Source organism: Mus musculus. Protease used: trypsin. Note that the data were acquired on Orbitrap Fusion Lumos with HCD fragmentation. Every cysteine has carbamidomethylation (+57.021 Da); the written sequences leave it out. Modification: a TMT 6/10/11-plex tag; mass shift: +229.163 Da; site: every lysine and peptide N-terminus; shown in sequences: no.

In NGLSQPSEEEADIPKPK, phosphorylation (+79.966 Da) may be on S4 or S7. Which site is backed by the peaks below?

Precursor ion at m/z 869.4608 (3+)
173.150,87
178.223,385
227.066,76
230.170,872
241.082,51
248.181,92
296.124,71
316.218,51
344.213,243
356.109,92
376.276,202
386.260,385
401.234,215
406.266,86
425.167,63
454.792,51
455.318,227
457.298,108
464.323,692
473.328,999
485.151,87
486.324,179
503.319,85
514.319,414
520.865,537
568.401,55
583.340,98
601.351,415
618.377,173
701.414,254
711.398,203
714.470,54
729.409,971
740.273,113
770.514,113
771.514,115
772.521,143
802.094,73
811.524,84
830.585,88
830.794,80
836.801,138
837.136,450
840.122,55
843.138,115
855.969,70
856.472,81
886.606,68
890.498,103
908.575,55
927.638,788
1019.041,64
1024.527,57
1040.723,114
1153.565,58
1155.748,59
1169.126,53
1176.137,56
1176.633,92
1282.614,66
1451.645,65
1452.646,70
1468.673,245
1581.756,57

Site assignment: S7 (NGLSQPS(ph)EEEADIPKPK). On the basis of b(4) at 601.351 and b(5) at 729.409, the site that fits is S7, not S4.

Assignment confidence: 99%
Annotated peaks:
mz,ion
230.170,tag ion
316.218,a(1)
344.213,b(1)
376.276,y(1)
401.234,b(2)
455.318,y(2)-H2O
464.323,y(4) 2+
473.328,y(2)
486.324,a(3)
514.319,b(3)
520.865,y(5) 2+
568.401,internal IPK
583.340,b(4)-H2O
601.351,b(4)
701.414,a(5)
711.398,b(5)-H2O
729.409,b(5)
830.585,y(3)
836.801,precursor-H3PO4 3+
890.498,y(12)-H3PO4 2+
927.638,y(4)
1024.527,b(8)-H3PO4
1040.723,y(5)
1153.565,b(9)-H3PO4
1155.748,y(6)
1282.614,b(10)-H3PO4
1468.673,b(12)-H3PO4
1581.756,b(13)-H3PO4